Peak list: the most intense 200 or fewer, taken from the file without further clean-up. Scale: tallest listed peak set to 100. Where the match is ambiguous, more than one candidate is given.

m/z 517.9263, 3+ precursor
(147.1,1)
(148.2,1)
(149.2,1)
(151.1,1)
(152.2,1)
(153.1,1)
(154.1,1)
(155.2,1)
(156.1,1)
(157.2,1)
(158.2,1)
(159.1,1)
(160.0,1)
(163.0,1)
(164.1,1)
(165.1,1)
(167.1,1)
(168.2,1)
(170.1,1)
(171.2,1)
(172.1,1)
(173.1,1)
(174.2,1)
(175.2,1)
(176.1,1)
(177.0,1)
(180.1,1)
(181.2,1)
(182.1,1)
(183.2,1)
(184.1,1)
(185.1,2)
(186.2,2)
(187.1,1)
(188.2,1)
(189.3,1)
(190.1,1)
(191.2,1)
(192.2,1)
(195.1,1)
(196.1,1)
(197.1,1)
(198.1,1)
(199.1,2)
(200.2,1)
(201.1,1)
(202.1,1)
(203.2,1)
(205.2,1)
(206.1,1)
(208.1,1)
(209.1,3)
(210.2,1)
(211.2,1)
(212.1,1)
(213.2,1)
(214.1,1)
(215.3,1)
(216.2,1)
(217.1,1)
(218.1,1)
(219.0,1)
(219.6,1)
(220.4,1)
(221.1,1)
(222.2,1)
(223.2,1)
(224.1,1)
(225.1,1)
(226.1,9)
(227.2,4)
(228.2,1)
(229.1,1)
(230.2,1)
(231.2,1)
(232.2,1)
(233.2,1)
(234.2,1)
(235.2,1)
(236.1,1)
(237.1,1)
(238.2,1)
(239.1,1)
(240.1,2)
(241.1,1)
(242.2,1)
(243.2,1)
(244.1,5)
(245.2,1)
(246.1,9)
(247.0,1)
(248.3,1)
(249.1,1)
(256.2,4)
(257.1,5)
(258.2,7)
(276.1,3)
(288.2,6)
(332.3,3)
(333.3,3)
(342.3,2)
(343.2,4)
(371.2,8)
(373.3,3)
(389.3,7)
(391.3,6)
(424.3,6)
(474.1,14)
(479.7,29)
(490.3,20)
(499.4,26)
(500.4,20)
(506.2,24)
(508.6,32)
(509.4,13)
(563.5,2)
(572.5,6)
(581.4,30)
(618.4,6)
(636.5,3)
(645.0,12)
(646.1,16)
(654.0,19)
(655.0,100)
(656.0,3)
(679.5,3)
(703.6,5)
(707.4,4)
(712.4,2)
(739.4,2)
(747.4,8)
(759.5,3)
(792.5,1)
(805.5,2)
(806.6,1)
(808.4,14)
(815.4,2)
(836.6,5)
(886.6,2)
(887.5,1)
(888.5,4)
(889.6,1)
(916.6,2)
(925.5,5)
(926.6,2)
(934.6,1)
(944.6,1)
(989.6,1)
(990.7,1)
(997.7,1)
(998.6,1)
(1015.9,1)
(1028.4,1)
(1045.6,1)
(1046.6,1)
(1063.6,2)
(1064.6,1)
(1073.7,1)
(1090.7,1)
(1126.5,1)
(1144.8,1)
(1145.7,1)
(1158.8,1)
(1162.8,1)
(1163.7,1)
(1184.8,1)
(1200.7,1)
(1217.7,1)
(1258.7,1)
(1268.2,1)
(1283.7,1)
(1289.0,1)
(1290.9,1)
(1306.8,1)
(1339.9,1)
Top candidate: DKFATNKENEEVK (near certain)
Monoisotopic mass: 1550.7577 Da
Mass error: -0.4 ppm
Explained intensity: 45%
Cleavages seen: 8 of 12
Protein: Signal recognition particle receptor FtsY (ftsY, A0A0H3KG31)
Organism: Staphylococcus aureus
Stretches of unproven order: A4-T5, N6-K7, N9-E11
Interpreted peaks:
- 226.1: b2-H2O
- 244.1: b2
- 246.1: y2
- 373.3: b3-H2O
- 391.3: b3
- 479.7: y12³⁺
- 563.5: b5
- 572.5: y10-H2O²⁺
- 581.4: y10²⁺
- 618.4: y5
- 645.0: b11-H2O²⁺
- 646.1: y11-H2O²⁺
- 654.0: b11²⁺
- 655.0: y11²⁺
- 703.6: b12²⁺
- 747.4: y6

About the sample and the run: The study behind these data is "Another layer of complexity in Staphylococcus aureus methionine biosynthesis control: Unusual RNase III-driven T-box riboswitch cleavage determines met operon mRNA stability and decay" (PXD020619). Sample origin: Staphylococcus aureus subsp. aureus str. Newman. Sample conditions: strain: Newman; material: cells; medium: chemically defined medium without methionine; treatment: methionine addition after methionine deprivation; dose: 10 mM methionine. The protease used was trypsin. Fragment m/z values are accurate only to about 0.5.